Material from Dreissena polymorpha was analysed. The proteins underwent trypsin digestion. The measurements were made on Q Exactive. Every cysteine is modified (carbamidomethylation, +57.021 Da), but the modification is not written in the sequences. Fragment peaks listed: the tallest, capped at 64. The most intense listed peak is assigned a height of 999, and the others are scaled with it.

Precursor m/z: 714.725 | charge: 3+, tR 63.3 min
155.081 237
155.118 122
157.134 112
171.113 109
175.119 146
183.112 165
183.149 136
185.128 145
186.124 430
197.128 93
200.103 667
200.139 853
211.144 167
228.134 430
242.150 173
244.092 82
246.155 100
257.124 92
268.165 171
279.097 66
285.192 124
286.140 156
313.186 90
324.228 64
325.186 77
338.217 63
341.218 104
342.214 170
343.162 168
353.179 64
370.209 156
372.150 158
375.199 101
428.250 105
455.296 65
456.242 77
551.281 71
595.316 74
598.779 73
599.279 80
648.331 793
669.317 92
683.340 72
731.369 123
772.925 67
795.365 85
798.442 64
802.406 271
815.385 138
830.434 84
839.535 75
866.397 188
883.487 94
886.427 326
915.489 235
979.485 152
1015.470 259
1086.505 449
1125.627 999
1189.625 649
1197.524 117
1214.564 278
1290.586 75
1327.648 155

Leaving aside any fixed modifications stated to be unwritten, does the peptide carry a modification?
Yes. To report: oxidation on M16.

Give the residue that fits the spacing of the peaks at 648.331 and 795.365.
A difference of 147.034 is observed; it matches methionine (M) with oxidation, residue mass 147.035.

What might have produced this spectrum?
GAALGLDGLGKPIIAM[+15.9949]PSTTSR
Estimated probability: 99%

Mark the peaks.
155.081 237 unknown
155.118 122 unknown
157.134 112 unknown
171.113 109 unknown
175.119 146 y1
183.112 165 unknown
183.149 136 unknown
185.128 145 unknown
186.124 430 unknown
197.128 93 unknown
200.103 667 b3
200.139 853 unknown
211.144 167 unknown
228.134 430 internal GLG
242.150 173 internal ALG
244.092 82 unknown
246.155 100 unknown
257.124 92 unknown
268.165 171 unknown
279.097 66 unknown
285.192 124 a4
286.140 156 internal GLD
313.186 90 b4
324.228 64 internal PII
325.186 77 unknown
338.217 63 unknown
341.218 104 unknown
342.214 170 a5
343.162 168 internal GLDG
353.179 64 unknown
370.209 156 b5
372.150 158 unknown
375.199 101 unknown
428.250 105 unknown
455.296 65 unknown
456.242 77 unknown
551.281 71 y5
595.316 74 y11 2+
598.779 73 unknown
599.279 80 unknown
648.331 793 y6
669.317 92 unknown
683.340 72 unknown
731.369 123 y7-CH4SO
772.925 67 y15 2+
795.365 85 y7
798.442 64 y16-CH4SO 2+
802.406 271 y8-CH4SO
815.385 138 unknown
830.434 84 y16 2+
839.535 75 unknown
866.397 188 y8
883.487 94 unknown
886.427 326 unknown
915.489 235 y18 2+
979.485 152 y9
1015.470 259 unknown
1086.505 449 unknown
1125.627 999 y11-CH4SO
1189.625 649 y11
1197.524 117 unknown
1214.564 278 unknown
1290.586 75 unknown
1327.648 155 unknown

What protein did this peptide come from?
Acetyl-CoA hydrolase (DPMN_118907, A0A9D4GI90), residues 379 to 400.